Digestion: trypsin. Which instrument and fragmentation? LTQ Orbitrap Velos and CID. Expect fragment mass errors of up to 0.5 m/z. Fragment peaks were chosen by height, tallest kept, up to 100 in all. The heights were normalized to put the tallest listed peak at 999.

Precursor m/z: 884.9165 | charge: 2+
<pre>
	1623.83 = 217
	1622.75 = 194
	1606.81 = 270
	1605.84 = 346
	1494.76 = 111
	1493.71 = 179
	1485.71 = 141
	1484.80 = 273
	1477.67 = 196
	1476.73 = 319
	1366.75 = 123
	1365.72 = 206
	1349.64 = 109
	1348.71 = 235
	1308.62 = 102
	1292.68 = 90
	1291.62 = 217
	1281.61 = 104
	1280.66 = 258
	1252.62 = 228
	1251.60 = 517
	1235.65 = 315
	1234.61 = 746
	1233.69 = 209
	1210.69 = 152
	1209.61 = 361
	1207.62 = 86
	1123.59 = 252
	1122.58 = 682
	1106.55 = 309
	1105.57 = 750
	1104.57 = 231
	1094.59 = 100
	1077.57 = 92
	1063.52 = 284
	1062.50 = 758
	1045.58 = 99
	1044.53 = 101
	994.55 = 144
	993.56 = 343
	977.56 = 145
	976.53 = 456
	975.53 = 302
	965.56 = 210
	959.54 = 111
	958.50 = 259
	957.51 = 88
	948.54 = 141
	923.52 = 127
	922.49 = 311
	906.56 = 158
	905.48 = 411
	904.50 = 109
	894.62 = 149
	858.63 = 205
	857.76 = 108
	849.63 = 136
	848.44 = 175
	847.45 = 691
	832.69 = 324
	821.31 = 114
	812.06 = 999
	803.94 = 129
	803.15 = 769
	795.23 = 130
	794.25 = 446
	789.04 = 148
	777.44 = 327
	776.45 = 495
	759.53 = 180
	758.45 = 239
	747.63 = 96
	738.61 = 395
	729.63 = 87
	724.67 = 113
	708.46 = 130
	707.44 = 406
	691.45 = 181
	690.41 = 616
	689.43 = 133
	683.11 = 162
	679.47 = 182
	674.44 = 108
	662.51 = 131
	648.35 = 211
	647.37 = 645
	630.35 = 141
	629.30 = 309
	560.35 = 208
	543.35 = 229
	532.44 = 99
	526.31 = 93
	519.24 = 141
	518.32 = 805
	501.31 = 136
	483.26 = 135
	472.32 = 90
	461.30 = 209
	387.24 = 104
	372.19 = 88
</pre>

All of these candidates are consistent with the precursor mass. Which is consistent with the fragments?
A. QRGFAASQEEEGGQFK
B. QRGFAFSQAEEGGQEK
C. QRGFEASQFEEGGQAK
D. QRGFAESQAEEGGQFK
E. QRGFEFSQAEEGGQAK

(B)
The counts of b and y ions that match are 15 for A, 25 for B, 11 for C, 17 for D and 9 for E.

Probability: 99%
Assigned peaks:
387.24,y3-NH3+
461.30,y4+
472.32,b4-NH3+
501.31,y5-NH3+
518.32,y5+
519.24,y5+ 13C
543.35,b5-NH3+
560.35,b5+
647.37,y6+
648.35,y6+ 13C
679.47,a6+
689.43,b6-H2O+
690.41,b6-NH3+
691.45,b6-NH3+ 13C
707.44,b6+
708.46,b6+ 13C
776.45,y7+ or b7-H2O+
812.06,b15++ or y15-H2O++
847.45,y8+
848.44,y8+ 13C
904.50,b8-H2O+
905.48,b8-NH3+
906.56,b8-NH3+ 13C
922.49,b8+
923.52,b8+ 13C
957.51,y9-H2O+
958.50,y9-NH3+
959.54,y9-NH3+ 13C
965.56,a9+
975.53,y9+
976.53,b9-NH3+
977.56,b9-NH3+ 13C
993.56,b9+
994.55,b9+ 13C
1044.53,y10-H2O+
1062.50,y10+
1063.52,y10+ 13C
1094.59,a10+
1104.57,b10-H2O+
1105.57,b10-NH3+
1106.55,b10-NH3+ 13C
1122.58,b10+
1123.59,b10+ 13C
1209.61,y11+
1210.69,y11+ 13C
1233.69,b11-H2O+
1234.61,b11-NH3+
1235.65,b11-NH3+ 13C
1251.60,b11+
1252.62,b11+ 13C
1280.66,y12+
1281.61,y12+ 13C
1291.62,b12-NH3+
1292.68,b12-NH3+ 13C
1308.62,b12+
1348.71,b13-NH3+
1349.64,b13-NH3+ 13C
1365.72,b13+
1366.75,b13+ 13C
1476.73,b14-NH3+
1477.67,b14-NH3+ 13C
1484.80,y14+
1485.71,y14+ 13C
1493.71,b14+
1494.76,b14+ 13C
1622.75,b15+
1623.83,y15-NH3+